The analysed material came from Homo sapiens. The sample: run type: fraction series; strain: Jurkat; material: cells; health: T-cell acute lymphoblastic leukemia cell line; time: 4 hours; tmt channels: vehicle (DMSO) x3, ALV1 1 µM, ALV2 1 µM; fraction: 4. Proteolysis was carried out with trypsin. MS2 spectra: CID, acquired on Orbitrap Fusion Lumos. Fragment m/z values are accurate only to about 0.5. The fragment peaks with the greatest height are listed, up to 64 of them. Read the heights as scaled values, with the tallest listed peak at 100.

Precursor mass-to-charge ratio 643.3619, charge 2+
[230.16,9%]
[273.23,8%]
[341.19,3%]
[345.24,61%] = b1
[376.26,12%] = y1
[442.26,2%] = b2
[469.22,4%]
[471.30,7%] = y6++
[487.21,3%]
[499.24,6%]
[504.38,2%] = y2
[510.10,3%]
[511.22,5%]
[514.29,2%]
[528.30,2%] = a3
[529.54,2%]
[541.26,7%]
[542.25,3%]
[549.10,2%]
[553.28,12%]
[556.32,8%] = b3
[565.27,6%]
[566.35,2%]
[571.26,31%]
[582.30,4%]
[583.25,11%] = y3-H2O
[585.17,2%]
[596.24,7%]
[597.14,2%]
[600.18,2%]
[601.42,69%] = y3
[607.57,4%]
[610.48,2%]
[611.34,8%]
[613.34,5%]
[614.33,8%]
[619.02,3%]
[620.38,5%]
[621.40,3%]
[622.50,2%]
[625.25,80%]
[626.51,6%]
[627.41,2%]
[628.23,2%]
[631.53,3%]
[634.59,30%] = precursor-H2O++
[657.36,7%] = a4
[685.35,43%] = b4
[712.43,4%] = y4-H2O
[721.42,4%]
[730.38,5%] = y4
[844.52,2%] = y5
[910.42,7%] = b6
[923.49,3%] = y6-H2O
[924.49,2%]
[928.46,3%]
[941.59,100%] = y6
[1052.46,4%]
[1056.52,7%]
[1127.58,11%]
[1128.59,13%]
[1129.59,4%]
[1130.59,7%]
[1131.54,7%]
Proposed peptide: (+229.16)-DPNEPQK(+229.16)
Probability correct: 99%
Molecular formula: C50[13C]8H94N12[15N]2O18 | Calculated mass: 1284.7080 Da | Explained intensity: 54% | Observed mass: 1284.709 Da